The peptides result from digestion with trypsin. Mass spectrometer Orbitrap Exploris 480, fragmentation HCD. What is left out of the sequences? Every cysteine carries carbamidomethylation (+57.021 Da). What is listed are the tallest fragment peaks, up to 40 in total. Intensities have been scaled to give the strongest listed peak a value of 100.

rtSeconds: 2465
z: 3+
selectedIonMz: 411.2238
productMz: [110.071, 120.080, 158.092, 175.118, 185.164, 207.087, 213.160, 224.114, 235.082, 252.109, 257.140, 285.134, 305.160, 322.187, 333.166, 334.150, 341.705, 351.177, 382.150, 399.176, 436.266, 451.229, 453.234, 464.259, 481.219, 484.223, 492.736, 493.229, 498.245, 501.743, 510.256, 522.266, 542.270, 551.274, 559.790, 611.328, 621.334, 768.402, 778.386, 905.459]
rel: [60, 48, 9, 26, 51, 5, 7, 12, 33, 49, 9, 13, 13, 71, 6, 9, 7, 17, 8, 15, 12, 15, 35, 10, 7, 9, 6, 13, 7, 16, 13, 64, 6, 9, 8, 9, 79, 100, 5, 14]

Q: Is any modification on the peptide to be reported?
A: No modification to report.

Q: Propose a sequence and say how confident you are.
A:
1. LVNHFVAEFR, 99%

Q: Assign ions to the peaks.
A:
m/z 175.118: y1
m/z 322.187: y2
m/z 451.229: y3
m/z 522.266: y4
m/z 621.334: y5
m/z 768.402: y6
m/z 905.459: y7
m/z 453.234: y7^2
m/z 510.256: y8^2
m/z 559.790: y9^2
m/z 213.160: b2
m/z 464.259: b4
m/z 611.328: b5
m/z 158.092: y1-17
m/z 305.160: y2-17
m/z 501.743: y8-17^2
m/z 551.274: y9-17^2
m/z 185.164: a2
m/z 436.266: a4
m/z 224.114: int. NH-28
m/z 252.109: int. NH
m/z 257.140: int. HF-28
m/z 285.134: int. HF
m/z 351.177: int. VNH
m/z 399.176: int. NHF
m/z 498.245: int. VNHF
m/z 110.071: imm H
m/z 120.080: imm F

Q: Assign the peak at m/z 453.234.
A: At m/z 453.234: y7^2, corresponding to the last 7 residues (HFVAEFR), charge 2+.

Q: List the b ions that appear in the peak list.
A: b2, b4 and b5.